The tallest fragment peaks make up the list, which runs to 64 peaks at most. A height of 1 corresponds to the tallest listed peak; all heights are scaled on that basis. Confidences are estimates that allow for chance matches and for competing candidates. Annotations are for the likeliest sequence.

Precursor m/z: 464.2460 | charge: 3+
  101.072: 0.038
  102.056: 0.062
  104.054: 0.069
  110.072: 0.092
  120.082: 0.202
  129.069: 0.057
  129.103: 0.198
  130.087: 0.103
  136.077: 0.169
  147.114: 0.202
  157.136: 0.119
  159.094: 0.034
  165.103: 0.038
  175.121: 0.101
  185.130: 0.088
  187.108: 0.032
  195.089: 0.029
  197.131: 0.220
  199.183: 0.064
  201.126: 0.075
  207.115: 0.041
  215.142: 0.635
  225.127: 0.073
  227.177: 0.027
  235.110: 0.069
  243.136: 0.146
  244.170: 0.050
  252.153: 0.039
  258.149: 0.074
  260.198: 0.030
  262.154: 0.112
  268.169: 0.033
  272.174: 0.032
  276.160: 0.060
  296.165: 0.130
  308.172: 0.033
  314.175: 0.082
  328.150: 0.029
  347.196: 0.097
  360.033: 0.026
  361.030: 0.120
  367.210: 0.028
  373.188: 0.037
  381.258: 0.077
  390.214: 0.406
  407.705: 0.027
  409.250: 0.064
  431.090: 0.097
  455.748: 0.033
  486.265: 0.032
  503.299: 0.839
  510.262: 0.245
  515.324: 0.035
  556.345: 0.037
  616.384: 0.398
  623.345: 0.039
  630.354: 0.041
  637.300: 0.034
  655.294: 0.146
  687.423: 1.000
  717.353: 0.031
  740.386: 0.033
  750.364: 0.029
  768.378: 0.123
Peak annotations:
- 147.114: y(1)
- 276.160: y(2)
- 347.196: y(3)
- 510.262: y(4)
- 623.345: y(5)
- 308.172: b(3)
- 655.294: b(6)
- 328.150: b(6)(2+)
- 768.378: b(7)
- 129.103: y(1)-H2O
- 130.087: y(1)-NH3
- 258.149: y(2)-H2O
- 750.364: b(7)-H2O
- 740.386: a(7)
- 102.056: Imm-E
- 104.054: Imm-M
- 110.072: Imm-H
- 136.077: Imm-Y
Top hit: IGHMTDLIYAEK [near certain, 99%]
PTMs: none
Elemental formula: C62H99N15O19S
Calculated monoisotopic mass: 1389.6962 Da
Precursor mass error: +14.3 ppm
Intensity explained: 23%
Bonds covered: 7 of 11
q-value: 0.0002
Source protein: Prolyl 4-hydroxylase subunit alpha-2 (P4HA2, O15460)
Residues: 27-38
Protein's organism: Homo sapiens
Measured neutral mass: 1389.716 Da
Cleavage: one end was not made by the enzyme

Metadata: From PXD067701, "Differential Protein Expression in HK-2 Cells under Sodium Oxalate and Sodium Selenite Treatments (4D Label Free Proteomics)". Sample species: Homo sapiens. Recorded for this sample: strain: HK-2; material: cells. The peptides result from digestion with trypsin. Note that the data were acquired on Q Exactive with HCD fragmentation.